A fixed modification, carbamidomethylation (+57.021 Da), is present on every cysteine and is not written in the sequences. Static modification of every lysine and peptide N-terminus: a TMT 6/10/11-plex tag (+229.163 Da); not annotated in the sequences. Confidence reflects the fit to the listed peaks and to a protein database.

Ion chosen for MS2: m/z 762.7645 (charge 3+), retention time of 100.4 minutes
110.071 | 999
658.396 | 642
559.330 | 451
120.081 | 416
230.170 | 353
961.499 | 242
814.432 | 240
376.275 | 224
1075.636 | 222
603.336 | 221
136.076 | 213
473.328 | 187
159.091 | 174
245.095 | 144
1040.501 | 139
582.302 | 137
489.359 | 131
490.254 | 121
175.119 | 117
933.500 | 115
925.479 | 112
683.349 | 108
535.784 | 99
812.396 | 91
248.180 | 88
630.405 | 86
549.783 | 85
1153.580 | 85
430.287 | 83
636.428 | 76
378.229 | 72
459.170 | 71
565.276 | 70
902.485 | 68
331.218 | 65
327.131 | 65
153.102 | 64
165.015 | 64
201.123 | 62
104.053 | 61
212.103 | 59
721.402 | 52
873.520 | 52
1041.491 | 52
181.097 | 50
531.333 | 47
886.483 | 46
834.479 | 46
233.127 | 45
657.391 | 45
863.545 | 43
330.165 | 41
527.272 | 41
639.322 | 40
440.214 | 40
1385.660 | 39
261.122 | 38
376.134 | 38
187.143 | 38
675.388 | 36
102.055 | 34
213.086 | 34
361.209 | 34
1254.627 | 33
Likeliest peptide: MELPNFHIPDNLFLK
ID confidence: 99%
Modified residues: only the fixed ones | Formula: C102[13C]8H170N22[15N]2O26S | Explained intensity: 46% | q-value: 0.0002 | Species: Bos taurus | Residues whose order the peaks leave open: P4-N5, P9-L12
Assignments: 110.071 is H immonium, 120.081 is F immonium, 230.170 is tag ion, 961.499 is b(6), 814.432 is b(5), 376.275 is y(1), 1075.636 is y(7), 603.336 is b(3), 489.359 is y(2), 490.254 is b(2), 933.500 is a(6), 549.783 is b(7)²⁺, 636.428 is y(3), 327.131 is PDN internal, 104.053 is M immonium, 440.214 is IPDN internal, 102.055 is E immonium, 361.209 is b(1)
Likely interfering peptide: TVEVPMM[+15.9949]TLDLETPYFR, charge 3, m/z 763.06; its peaks: 175.119 is y(1), 430.287 is b(2), 559.330 is b(3), 582.302 is y(4), 658.396 is b(4), 683.349 is y(5), 812.396 is y(6), 925.479 is y(7), 1040.501 is y(8), 1153.580 is y(9), 1254.627 is y(10)

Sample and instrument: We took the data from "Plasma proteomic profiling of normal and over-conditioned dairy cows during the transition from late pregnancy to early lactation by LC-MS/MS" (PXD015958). The sample material stems from Bos taurus. The sample: strain: Holstein; material: blood plasma. The enzyme used for digestion was trypsin. Instrument used: Q Exactive Plus.